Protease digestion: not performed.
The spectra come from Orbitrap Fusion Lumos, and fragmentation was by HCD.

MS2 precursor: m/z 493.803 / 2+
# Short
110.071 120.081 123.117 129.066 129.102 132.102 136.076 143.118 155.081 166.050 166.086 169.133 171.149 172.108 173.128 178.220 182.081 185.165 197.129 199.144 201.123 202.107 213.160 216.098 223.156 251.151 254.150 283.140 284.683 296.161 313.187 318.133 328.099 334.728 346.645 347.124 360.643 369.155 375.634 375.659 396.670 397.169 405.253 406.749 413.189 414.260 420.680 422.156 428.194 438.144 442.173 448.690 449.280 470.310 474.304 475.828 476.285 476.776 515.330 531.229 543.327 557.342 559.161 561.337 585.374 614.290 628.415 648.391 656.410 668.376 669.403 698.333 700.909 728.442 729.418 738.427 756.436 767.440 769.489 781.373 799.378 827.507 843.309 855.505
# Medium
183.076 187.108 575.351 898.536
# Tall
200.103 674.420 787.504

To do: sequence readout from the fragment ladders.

The precursor ion at m/z 493.803 carries charge 2+, so its neutral mass is 985.591 Da.

For the y series, read from the C-terminus and start from water plus a proton (19.018):
y1 132.102: +113.084 = L/I
y ion 474.304: +342.202 = a gap of unknown composition
y ion 575.351: +101.047 = T
y ion 674.420: +99.069 = V
y ion 787.504: +113.084 = L/I
Difference between MH+ and the last y ion: 199.09 = a gap that may be A + Q (this step gives no order)

Here is the b series, read from the N-terminus and starting from a proton (1.007):
b2 200.103: +199.096 = a gap that may be A + Q (this step gives no order)
b3 313.187: +113.084 = L/I
b ion 669.403: +356.216 = a gap of unknown composition
b ion 756.436: +87.033 = S
b ion 855.505: +99.069 = V
Gap from the last b ion to MH+ - H2O: 113.08 = L/I

From b 669.403, y 474.304 and the neutral mass: 156.10 = R

The steps fix <199.096>LVTRSVL, where a mass stands for residues that they leave open. Read L as L or I.

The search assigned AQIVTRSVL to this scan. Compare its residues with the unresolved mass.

AQ weighs 199.096, for the gap of 199.096.
Peptide mass: 985.592 Da (calculated).

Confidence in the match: confident, 99%
Assigned peaks: y1 at 132.102 | y4 at 474.304 | y5 at 575.351 | y6 at 674.420 | y7 at 787.504 | b2 at 200.103 | b3 at 313.187 | b6 at 669.403 | b7 at 756.436 | b8 at 855.505 | y2-H2O at 213.160 | y5-H2O at 557.342 | y6-H2O at 656.410 | y7-H2O at 769.489 | y8-NH3 at 898.536 | y8-H2O 2+ at 449.280 | b2-NH3 at 183.076 | b3-NH3 at 296.161 | b7-H2O at 738.427 | a2 at 172.108 | a7 at 728.442 | a8 at 827.507 | internal-VT-CO at 173.128 | internal-SV at 187.108 | internal-VT at 201.123 | internal-IVTR at 470.310